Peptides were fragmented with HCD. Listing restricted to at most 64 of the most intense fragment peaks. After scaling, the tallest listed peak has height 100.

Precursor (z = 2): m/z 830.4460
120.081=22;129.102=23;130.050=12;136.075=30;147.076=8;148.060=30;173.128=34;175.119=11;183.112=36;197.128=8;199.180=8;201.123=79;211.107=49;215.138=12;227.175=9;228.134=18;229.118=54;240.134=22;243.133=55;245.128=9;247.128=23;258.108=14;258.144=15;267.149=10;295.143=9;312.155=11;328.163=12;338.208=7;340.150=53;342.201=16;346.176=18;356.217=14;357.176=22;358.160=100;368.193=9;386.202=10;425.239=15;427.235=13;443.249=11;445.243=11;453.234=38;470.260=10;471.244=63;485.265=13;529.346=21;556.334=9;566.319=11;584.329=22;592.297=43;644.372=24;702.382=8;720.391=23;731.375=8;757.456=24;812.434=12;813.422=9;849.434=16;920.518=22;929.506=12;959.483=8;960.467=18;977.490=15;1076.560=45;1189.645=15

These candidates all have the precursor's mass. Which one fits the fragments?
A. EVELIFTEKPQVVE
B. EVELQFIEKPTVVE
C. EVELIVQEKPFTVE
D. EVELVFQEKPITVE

EVELIVQEKPFTVE, listed as C. Matched b and y fragment ions: 9 for A, 6 for B, 12 for C and 6 for D.

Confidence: 0.99
Marked peaks: [(148.060, "y1 +E"), (247.128, "y2 +V"), (592.297, "y5 +PFT"), (720.391, "y6 +K"), (849.434, "y7 +E"), (977.490, "y8 +Q"), (1076.560, "y9 +V"), (1189.645, "y10 +I"), (229.118, "b2 +EV"), (358.160, "b3 +E"), (471.244, "b4 +L"), (584.329, "b5 +I"), (130.050, "y1-18"), (702.382, "y6-18"), (959.483, "y8-18"), (960.467, "y8-17"), (211.107, "b2-18"), (340.150, "b3-18"), (453.234, "b4-18"), (566.319, "b5-18"), (201.123, "a2"), (443.249, "a4"), (556.334, "a5"), (199.180, "int(LI-28)"), (215.138, "int(EL-28)"), (227.175, "int(LI)"), (228.134, "int(VQ)"), (240.134, "int(EK-18)"), (243.133, "int(EL)"), (245.128, "int(PF)"), (258.108, "int(QE)"), (258.144, "int(EK)"), (328.163, "int(PFT-18)"), (338.208, "int(ELI-18)"), (342.201, "int(VEL)"), (346.176, "int(PFT)"), (356.217, "int(ELI)"), (357.176, "int(VQE)"), (368.193, "int(QEK-18)"), (386.202, "int(QEK)"), (445.243, "int(PFTV)"), (470.260, "int(IVQE)"), (120.081, "imm. F")]